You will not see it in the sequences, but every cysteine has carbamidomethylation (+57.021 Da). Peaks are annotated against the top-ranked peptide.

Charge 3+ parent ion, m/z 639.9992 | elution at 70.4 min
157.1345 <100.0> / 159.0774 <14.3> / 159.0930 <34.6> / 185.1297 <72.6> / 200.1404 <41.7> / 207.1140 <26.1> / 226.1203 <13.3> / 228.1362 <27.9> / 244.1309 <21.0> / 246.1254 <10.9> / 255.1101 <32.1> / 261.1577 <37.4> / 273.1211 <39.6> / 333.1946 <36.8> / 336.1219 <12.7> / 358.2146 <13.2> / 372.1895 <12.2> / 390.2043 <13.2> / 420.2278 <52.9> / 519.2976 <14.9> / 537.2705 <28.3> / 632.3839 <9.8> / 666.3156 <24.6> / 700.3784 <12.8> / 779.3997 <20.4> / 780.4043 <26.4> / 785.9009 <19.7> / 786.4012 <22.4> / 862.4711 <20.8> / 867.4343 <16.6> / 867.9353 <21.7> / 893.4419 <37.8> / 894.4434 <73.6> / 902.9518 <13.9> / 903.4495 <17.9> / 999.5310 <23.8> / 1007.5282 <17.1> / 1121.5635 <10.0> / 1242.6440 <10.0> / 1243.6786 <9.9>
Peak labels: y(2) +WK at 333.1946; y(3) +S at 420.2278; y(4) +V at 519.2976; y(5) +L at 632.3839; y(7) +TE at 862.4711; y(8) +H at 999.5310; y(10) +DK at 1242.6440; y(14)^2+ at 785.9009; y(15)^2+ +Y at 867.4343; y(16)^2+ +A at 902.9518; b(2) +IA at 185.1297; y(16)-17^2+ at 894.4434; a(2) at 157.1345; DK internal at 244.1309; YGD internal at 336.1219; immonium W at 159.0930; y(14)^2+ M+1 at 786.4012; y(15)^2+ M+1 at 867.9353; y(16)^2+ M+1 at 903.4495
Suggested sequence: IAYGDGVDKHTELVSWK (almost certain, 99%)
Formula: C87H132N22O27
Theoretical neutral mass: 1916.9632 Da
Precursor error: +6.5 ppm
Intensity explained: 56%
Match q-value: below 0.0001
Observed mass: 1916.976 Da
Order taken from the database: G4-V7, D8-K9, T11-E12, W16-K17
Probably mixed in: GTNINLEFENK, 2+, precursor 639.82. Ions: b(2) at 159.0774; y(2) at 261.1577; b(3) at 273.1211; y(4) at 537.2705; y(5) at 666.3156; y(6) at 779.3997; y(7) at 893.4419

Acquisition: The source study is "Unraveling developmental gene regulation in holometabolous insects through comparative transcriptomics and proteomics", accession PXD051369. Biological source: Bombyx mori. The sample: material: whole animal; time: egg, freshly laid (white); stage: egg. The sample was digested using trypsin. Note that the data were acquired on Orbitrap Exploris 480 with HCD fragmentation.